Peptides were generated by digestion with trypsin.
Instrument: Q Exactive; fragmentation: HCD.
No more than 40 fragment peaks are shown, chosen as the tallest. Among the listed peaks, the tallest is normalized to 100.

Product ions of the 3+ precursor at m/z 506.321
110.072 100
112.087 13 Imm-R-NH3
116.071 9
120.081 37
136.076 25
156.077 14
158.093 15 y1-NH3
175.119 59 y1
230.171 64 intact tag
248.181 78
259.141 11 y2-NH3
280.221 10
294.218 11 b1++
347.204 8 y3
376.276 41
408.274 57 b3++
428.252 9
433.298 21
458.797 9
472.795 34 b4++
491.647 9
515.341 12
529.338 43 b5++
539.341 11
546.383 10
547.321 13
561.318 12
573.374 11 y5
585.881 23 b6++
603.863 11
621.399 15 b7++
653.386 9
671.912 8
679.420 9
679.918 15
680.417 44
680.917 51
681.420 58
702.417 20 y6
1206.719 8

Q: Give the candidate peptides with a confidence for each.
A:
* [+229.1629]-K[+229.1629]LDELIATR - secure

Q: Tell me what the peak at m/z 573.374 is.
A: You are looking at y5 at m/z 573.374, which corresponds to the last 5 residues (LIATR), charge 1+.